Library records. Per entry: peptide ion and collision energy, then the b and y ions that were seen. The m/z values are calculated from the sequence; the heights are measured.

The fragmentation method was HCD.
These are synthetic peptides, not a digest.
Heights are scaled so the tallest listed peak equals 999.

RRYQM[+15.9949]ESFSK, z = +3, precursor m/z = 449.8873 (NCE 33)
601.27/430 [b9^2+]
597.29/112 [y5]
557.76/612 [b8^2+]
484.22/992 [b7^2+]
476.27/185 [b3]
468.25/272 [y4]
440.71/569 [b6^2+]
381.21/126 [y3]
376.19/115 [b5^2+]
313.21/75 [b2]
302.67/135 [b4^2+]
234.14/841 [y2]
157.11/77 [b2^2+]
147.11/999 [y1]

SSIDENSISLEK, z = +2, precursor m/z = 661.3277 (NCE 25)
1234.62/5 [y11]
1175.54/11 [b11]
1147.58/192 [y10]
1034.50/999 [y9]
919.47/317 [y8]
846.38/8 [b8]
790.43/287 [y7]
733.30/19 [b7]
676.39/157 [y6]
646.27/17 [b6]
617.81/29 [y11^2+]
589.36/86 [y5]
574.30/287 [y10^2+]
532.22/40 [b5]
517.75/5 [y9^2+]
476.27/291 [y4]
403.18/117 [b4]
389.24/63 [y3]
288.16/49 [b3]
276.16/87 [y2]
175.07/171 [b2]
147.11/82 [y1]

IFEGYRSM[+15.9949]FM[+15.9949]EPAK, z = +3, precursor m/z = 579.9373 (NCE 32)
972.42/43 [y8]
812.86/744 [y13^2+]
739.33/999 [y12^2+]
738.35/57 [y6]
674.80/489 [y11^2+]
646.29/21 [y10^2+]
444.25/65 [y4]
390.20/11 [b3]
315.20/593 [y3]
261.16/274 [b2]
218.15/46 [y2]
147.11/264 [y1]

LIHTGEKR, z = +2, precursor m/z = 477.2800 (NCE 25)
727.38/232 [y6]
651.35/59 [b6]
590.33/243 [y5]
489.28/85 [y4]
465.28/49 [b4]
420.74/120 [y7^2+]
364.23/152 [b3]
364.20/999 [y6^2+]
303.21/145 [y2]
227.18/67 [b2]
175.12/235 [y1]

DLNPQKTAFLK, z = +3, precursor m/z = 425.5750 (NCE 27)
932.56/24 [y8]
835.50/64 [y7]
797.42/6 [b7]
707.45/149 [y6]
580.35/62 [y10^2+]
579.35/168 [y5]
523.80/511 [y9^2+]
478.30/84 [y4]
466.78/999 [y8^2+]
418.26/30 [y7^2+]
407.27/89 [y3]
343.16/39 [b3]
290.18/4 [y5^2+]
260.20/89 [y2]
229.12/209 [b2]
204.14/4 [y3^2+]
147.11/173 [y1]

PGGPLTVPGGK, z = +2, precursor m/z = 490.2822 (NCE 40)
882.50/45 [y10]
825.48/21 [y9]
768.46/26 [y8]
671.41/34 [y7]
558.32/85 [y6]
523.29/39 [b6]
457.28/66 [y5]
422.24/49 [b5]
384.73/23 [y8^2+]
358.21/999 [y4]
309.16/44 [b4]
261.16/148 [y3]
212.10/240 [b3]
204.13/136 [y2]
155.08/318 [b2]
147.11/178 [y1]

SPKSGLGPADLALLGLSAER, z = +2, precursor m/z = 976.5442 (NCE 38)
1768.00/22 [y18]
1639.90/228 [y17]
1552.87/260 [y16]
1495.85/141 [y15]
1382.76/999 [y14]
1325.74/665 [y13]
1228.69/74 [y12]
1157.65/181 [y11]
1042.63/814 [y10]
1023.55/39 [b11]
933.03/64 [y19^2+]
929.54/255 [y9]
910.46/48 [b10]
884.50/76 [y18^2+]
858.50/186 [y8]
795.44/12 [b9]
745.42/267 [y7]
632.34/297 [y6]
627.35/150 [b7]
575.31/44 [y5]
570.32/284 [b6]
462.23/130 [y4]
457.24/159 [b5]
400.22/189 [b4]
375.20/47 [y3]
313.19/251 [b3]
304.16/19 [y2]
185.09/257 [b2]
175.12/276 [y1]

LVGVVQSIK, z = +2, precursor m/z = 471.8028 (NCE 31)
829.51/95 [y8]
730.45/999 [y7]
574.36/168 [y5]
475.29/67 [y4]
347.23/73 [y3]
270.18/70 [b3]
260.20/28 [y2]
213.16/198 [b2]
147.11/185 [y1]

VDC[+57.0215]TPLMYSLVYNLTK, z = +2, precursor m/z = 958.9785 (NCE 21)
1542.82/112 [y13]
1441.78/999 [y12]
1344.72/77 [y11]
1231.64/134 [y10]
1100.60/396 [y9]
937.54/231 [y8]
851.93/67 [y14^2+]
850.50/92 [y7]
817.36/114 [b7]
771.92/114 [y13^2+]
721.39/264 [y12^2+]
686.32/70 [b6]
638.35/138 [y5]
476.18/277 [b4]
475.29/85 [y4]
375.13/155 [b3]